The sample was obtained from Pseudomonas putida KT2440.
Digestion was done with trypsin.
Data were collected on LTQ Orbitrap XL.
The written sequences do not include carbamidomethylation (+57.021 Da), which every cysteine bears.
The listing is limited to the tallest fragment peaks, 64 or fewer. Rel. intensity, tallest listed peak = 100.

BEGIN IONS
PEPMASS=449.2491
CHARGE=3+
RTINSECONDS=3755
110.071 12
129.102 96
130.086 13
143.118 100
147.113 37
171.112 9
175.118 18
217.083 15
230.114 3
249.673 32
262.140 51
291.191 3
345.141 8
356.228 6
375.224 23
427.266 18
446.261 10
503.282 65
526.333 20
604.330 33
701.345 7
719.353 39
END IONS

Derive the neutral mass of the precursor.
Mass (neutral) 1344.725 Da, computed as (m/z − 1.00728) × 3.

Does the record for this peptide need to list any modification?
The answer is no.

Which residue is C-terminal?
K, lysine.

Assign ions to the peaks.
129.102 is y1-H2O, 130.086 is y1-NH3, 143.118 is a2, 147.113 is y1, 171.112 is b2, 217.083 is int. TD, 230.114 is int. TGA, 262.140 is y2, 345.141 is int. DTGA, 356.228 is int. KQV, 375.224 is y3, 427.266 is b4, 446.261 is y4, 503.282 is y5, 526.333 is b5, 604.330 is y6, 701.345 is y7-H2O, 719.353 is y7

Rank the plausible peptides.
GLKQVTDTGAIDK [0.99]

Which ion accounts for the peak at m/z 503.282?
The peak at m/z 503.282 is assigned to y5, which represents the last 5 residues (GAIDK), charge 1+.

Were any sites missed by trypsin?
1 skipped, after K3.